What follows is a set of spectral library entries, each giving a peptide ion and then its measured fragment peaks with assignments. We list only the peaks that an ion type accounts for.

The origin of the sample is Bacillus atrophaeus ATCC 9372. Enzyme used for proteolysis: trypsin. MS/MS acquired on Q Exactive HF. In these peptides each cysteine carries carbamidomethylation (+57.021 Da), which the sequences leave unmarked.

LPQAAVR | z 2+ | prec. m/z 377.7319
BEGIN PEAKS
mz[70.066]=55 "P immonium"
mz[72.081]=8 "V immonium"
mz[84.045]=2 "Q-NH3 immonium"
mz[86.097]=44 "L/I immonium"
mz[101.071]=5 "Q immonium"
mz[175.119]=10 "y1"
mz[183.149]=12 "a2"
mz[198.123]=5 "internal PQ-CO"
mz[211.143]=5 "b2"
mz[226.118]=16 "internal PQ"
mz[274.186]=2 "y2"
mz[297.156]=3 "internal PQA"
mz[312.676]=18 "y6-NH3^2"
mz[321.189]=100 "y6^2"
mz[345.223]=5 "y3"
mz[416.261]=30 "y4"
mz[527.291]=5 "y5-NH3"
mz[544.319]=24 "y5"
mz[641.374]=5 "y6"
END PEAKS
Posterior probability: 0.99

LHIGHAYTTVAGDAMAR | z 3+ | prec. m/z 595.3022
BEGIN PEAKS
mz[136.075]=16 "Y immonium"
mz[175.119]=10 "y1"
mz[223.156]=9 "a2"
mz[251.150]=32 "b2"
mz[279.661]=10 "b5^2"
mz[315.179]=9 "b6^2"
mz[364.232]=7 "b3"
mz[377.196]=6 "y3"
mz[379.208]=6 "internal IGHA"
mz[396.712]=15 "b7^2"
mz[438.229]=16 "b8-H2O^2"
mz[447.236]=9 "b8^2"
mz[448.233]=44 "y4"
mz[488.753]=30 "b9-H2O^2"
mz[497.762]=9 "b9^2"
mz[538.283]=6 "b10-H2O^2"
mz[558.312]=9 "b5"
mz[563.259]=11 "y5"
mz[620.281]=69 "y6"
mz[629.352]=15 "b6"
mz[691.319]=100 "y7"
mz[790.387]=29 "y8"
mz[891.429]=16 "y9"
mz[976.499]=17 "b9-H2O"
mz[992.480]=15 "y10"
mz[994.509]=9 "b9"
END PEAKS
Posterior probability: 0.99

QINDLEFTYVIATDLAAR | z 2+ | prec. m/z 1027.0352
BEGIN PEAKS
mz[175.118]=12 "y1"
mz[214.154]=41 "a2"
mz[224.138]=8 "b2-H2O"
mz[225.123]=9 "b2-NH3"
mz[230.077]=18 "internal ND"
mz[242.149]=16 "b2"
mz[317.192]=8 "y3"
mz[339.164]=17 "b3-NH3"
mz[343.160]=18 "internal IND"
mz[430.276]=33 "y4"
mz[453.208]=24 "b4-H2O"
mz[454.192]=68 "b4-NH3"
mz[471.219]=20 "b4"
mz[472.203]=13 "internal NDLE"
mz[545.303]=12 "y5"
mz[566.288]=9 "b5-H2O"
mz[567.281]=23 "b5-NH3"
mz[584.302]=8 "b5"
mz[646.351]=23 "y6"
mz[695.333]=9 "b6-H2O"
mz[696.320]=19 "b6-NH3"
mz[717.387]=56 "y7"
mz[830.475]=55 "y8"
mz[929.538]=51 "y9"
mz[1018.027]=28 "prec-H2O^2"
mz[1092.599]=62 "y10"
mz[1193.648]=74 "y11"
mz[1340.715]=100 "y12"
mz[1469.757]=68 "y13"
mz[1582.845]=21 "y14"
mz[1811.915]=35 "y16"
END PEAKS
Posterior probability: 0.99

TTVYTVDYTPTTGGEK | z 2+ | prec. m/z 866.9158
BEGIN PEAKS
mz[130.087]=6 "y1-NH3"
mz[136.076]=21 "Y immonium"
mz[173.129]=6 "internal TV-CO"
mz[185.091]=50 "b2-H2O"
mz[201.122]=8 "internal TV"
mz[203.102]=23 "b2"
mz[235.143]=11 "internal VY-CO"
mz[263.139]=9 "internal VY"
mz[265.118]=10 "internal YT"
mz[284.159]=77 "b3-H2O"
mz[302.170]=23 "b3"
mz[390.197]=13 "y4"
mz[447.224]=12 "b4-H2O"
mz[465.231]=6 "b4"
mz[479.213]=6 "internal YTVD"
mz[491.246]=15 "y5"
mz[548.270]=16 "b5-H2O"
mz[647.336]=6 "b6-H2O"
mz[671.329]=7 "y7-H2O"
mz[689.345]=100 "y7"
mz[790.392]=48 "y8"
mz[953.458]=42 "y9"
mz[1068.482]=84 "y10"
mz[1167.551]=47 "y11"
mz[1268.594]=52 "y12"
mz[1414.634]=7 "y13-NH3"
mz[1431.659]=27 "y13"
END PEAKS
Posterior probability: 0.99

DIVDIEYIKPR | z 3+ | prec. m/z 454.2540
BEGIN PEAKS
mz[112.087]=3 "R-NH3 immonium"
mz[136.076]=14 "Y immonium"
mz[175.118]=7 "y1"
mz[187.107]=3 "internal VD-CO"
mz[201.123]=100 "a2"
mz[215.102]=7 "internal VD"
mz[215.138]=3 "internal IE-CO"
mz[229.117]=16 "b2"
mz[243.133]=5 "internal IE"
mz[272.171]=10 "y2"
mz[328.184]=5 "b3"
mz[338.711]=5 "y5^2"
mz[358.160]=6 "internal DIE"
mz[394.226]=4 "y6-H2O^2"
mz[400.267]=11 "y3"
mz[403.235]=5 "y6^2"
mz[459.776]=9 "y7^2"
mz[513.349]=15 "y4"
mz[517.285]=12 "y8^2"
mz[566.819]=8 "y9^2"
mz[676.412]=27 "y5"
mz[805.456]=22 "y6"
mz[918.539]=6 "y7"
mz[1033.566]=5 "y8"
END PEAKS
Posterior probability: 0.99